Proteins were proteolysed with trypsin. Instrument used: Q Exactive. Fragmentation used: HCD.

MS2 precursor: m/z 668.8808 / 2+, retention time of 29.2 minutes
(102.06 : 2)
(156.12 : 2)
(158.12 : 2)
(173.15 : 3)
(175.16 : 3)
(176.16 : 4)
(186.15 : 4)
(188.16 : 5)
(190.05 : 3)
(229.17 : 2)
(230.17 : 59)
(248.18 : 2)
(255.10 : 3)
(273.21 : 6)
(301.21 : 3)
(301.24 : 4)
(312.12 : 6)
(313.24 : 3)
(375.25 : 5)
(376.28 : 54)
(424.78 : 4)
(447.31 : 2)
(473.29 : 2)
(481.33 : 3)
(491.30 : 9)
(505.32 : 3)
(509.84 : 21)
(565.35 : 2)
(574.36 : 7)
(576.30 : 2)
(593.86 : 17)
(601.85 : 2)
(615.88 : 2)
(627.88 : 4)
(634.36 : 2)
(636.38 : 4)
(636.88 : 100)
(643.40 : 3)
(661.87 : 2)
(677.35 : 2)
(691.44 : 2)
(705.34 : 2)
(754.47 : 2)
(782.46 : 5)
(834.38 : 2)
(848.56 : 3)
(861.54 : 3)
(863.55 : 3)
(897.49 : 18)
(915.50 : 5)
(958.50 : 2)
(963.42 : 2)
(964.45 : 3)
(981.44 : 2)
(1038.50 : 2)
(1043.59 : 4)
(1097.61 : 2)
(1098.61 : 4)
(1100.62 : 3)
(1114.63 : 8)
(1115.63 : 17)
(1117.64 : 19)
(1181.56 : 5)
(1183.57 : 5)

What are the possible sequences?
[Acetyl]-M[Oxidation]EGLK[TMT6plex]DK[TMT6plex]
Match confidence: 0.99

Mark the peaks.
376.28 = y1, 491.30 = y2, 848.56 = y3, 481.33 = y4(2+), 509.84 = y5(2+), 574.36 = y6(2+), 190.05 = b1, 473.29 = y2-H2O, 565.35 = y6-H2O(2+), 255.10 = b2-CH4SO, 312.12 = b3-CH4SO, 782.46 = b5-CH4SO, 897.49 = b6-CH4SO, 636.88 = parent-CH4SO(2+), 643.40 = internal GLK[TMT6plex]D, 102.06 = imm E, 230.17 = cleaved tag

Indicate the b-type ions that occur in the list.
b1.

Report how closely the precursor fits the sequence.
Theoretical m/z = 668.8810, thus error = -0.3 ppm.